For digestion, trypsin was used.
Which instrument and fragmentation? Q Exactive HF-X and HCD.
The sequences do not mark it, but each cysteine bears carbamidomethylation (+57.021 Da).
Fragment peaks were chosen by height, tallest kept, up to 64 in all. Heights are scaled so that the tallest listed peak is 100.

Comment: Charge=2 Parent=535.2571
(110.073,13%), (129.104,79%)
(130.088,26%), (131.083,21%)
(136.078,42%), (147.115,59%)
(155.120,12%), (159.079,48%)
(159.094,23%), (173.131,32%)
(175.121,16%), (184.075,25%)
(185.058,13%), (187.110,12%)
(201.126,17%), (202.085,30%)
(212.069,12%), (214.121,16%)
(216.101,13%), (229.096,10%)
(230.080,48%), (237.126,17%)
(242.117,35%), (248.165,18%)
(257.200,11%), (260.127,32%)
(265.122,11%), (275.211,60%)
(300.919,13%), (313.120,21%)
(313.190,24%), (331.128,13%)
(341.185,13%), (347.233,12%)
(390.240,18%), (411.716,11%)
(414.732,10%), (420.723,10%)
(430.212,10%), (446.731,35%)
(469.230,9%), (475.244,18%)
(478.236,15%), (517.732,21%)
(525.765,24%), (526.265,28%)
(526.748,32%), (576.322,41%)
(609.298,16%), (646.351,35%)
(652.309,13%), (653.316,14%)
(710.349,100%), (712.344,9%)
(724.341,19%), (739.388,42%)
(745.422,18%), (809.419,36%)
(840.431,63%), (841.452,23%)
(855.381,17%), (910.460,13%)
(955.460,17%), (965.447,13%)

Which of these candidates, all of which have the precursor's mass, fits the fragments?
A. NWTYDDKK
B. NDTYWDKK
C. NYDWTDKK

B - NDTYWDKK.

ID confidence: 99%
Annotation: 147.115 [y1], 275.211 [y2], 390.240 [y3], 576.322 [y4], 739.388 [y5], 840.431 [y6], 420.723 [y6^2+], 955.460 [y7], 478.236 [y7^2+], 230.080 [b2], 331.128 [b3], 129.104 [y1-H2O], 130.088 [y1-NH3], 257.200 [y2-H2O], 411.716 [y6-H2O^2+], 469.230 [y7-H2O^2+], 212.069 [b2-H2O], 313.120 [b3-H2O], 202.085 [a2], 526.748 [parent-NH3^2+], 430.212 [internal WDK], 136.078 [imm. Y], 159.094 [imm. W]
Probable second peptide in the scan: TGTVTM[Oxidation]DVTK, 2+, precursor 534.77. Ions: 159.079 [b2], 248.165 [y2], 260.127 [b3], 347.233 [y3], 609.298 [y5], 710.349 [y6], 809.419 [y7]